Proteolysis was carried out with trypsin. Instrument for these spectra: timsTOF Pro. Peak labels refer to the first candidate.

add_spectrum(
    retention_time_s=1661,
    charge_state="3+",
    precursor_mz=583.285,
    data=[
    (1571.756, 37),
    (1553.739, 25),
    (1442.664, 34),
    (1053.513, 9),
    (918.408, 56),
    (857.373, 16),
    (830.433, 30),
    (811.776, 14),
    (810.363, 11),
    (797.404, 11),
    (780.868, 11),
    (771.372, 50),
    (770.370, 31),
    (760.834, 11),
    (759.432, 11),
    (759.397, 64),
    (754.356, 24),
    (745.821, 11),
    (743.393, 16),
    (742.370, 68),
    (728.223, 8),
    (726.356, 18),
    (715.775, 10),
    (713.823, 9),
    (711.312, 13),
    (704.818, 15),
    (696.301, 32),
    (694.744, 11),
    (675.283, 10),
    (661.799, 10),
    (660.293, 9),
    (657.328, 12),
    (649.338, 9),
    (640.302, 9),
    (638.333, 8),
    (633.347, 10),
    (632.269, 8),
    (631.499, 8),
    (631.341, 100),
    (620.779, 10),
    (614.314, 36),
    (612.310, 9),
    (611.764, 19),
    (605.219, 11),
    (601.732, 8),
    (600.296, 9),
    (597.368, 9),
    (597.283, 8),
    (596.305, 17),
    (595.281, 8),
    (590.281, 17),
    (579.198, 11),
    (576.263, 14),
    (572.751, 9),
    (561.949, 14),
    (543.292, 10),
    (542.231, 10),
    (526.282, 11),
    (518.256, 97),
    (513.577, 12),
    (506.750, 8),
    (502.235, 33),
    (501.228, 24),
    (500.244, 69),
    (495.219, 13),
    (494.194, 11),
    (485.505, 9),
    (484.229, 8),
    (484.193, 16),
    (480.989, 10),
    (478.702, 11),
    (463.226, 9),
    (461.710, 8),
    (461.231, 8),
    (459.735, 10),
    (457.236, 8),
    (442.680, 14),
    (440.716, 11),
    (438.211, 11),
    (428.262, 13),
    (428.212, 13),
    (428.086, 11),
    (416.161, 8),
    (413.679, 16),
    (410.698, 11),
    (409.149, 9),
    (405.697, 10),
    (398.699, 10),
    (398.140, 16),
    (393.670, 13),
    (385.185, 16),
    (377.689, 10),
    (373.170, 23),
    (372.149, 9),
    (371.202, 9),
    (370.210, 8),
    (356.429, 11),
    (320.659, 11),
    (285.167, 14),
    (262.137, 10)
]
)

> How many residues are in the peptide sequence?
Residues: 14.

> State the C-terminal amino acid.
Lysine, written K.

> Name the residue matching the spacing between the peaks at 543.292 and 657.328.
Measured gap 114.036 versus residue mass 114.043: a match to asparagine (N).

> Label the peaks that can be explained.
262.137 y2, 320.659 b5-NH3^2, 371.202 y6-H2O^2, 372.149 internal QQD, 373.170 y3-NH3, 428.262 b3, 495.219 b8^2, 500.244 y4-H2O, 501.228 y4-NH3, 518.256 y4, 543.292 b4, 561.949 precursor-CH4SO^3, 614.314 y5-NH3, 631.341 y5, 640.302 b5-NH3, 657.328 b5, 742.370 y6-NH3, 754.356 b6-NH3, 759.397 y6, 771.372 b6, 830.433 y7, 918.408 b7, 1442.664 y12-CH4SO

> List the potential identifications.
{"LKWDNNM[+15.9949]AQIQQDK": "99%"}

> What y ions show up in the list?
y2, y4, y5, y6 and y7.

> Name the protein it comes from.
Major histocompatibility complex class I-related gene protein isoform X1 (LOC106588402, A0A1S3PYN4, Salmo salar), residues 160 to 173; the same sequence is also encoded elsewhere (other genes: 9).